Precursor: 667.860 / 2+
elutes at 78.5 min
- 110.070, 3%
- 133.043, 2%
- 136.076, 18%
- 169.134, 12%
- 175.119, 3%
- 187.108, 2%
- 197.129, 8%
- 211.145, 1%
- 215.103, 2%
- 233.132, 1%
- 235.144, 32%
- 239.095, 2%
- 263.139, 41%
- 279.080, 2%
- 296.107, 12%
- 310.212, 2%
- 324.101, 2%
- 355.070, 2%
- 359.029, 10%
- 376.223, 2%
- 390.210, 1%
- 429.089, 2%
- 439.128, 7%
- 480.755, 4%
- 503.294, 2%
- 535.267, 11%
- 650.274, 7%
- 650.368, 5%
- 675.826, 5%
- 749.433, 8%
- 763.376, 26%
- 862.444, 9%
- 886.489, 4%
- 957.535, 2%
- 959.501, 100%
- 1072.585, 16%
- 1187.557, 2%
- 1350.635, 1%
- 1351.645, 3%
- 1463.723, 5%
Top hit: VYLPVLDSIC[Carbamidomethyl]R - firm, 99%
Modified residues: carbamidomethylation on C10; Matched intensity: 75%; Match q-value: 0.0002; Neutral mass: 1333.705 Da; Residues the ladder does not order: V1-Y2, L6-D7, S8-C10
Interpreted peaks: y1 (175.119); y4 (535.267); y6 (763.376); y7 (862.444); y8 (959.501); y9 (1072.585); b2 (263.139); b3 (376.223); a2 (235.144); int(PV-CO) (169.134); int(PV) (197.129); int(LP) (211.145); int(LPV) (310.212); imm. C(cam) (133.043); imm. Y (136.076)
Further peaks fit a co-eluting peptide: C[Carbamidomethyl]YDVLYDDAHVFLQSR, 3+, precursor 667.64. Ions: b2 (324.101); y3 (390.210); b3 (439.128); y4 (503.294); y5 (650.368); y6 (749.433); y7 (886.489); y8 (957.535); y12 (1463.723)

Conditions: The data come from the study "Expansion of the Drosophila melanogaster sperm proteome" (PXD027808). Sample source (organism): Drosophila melanogaster. The sample: strain: w1118; material: sperm from seminal vesicles; time: 7 days old; medium: cornmeal medium. The protein sample was treated with trypsin for digestion. Data were collected on Q Exactive.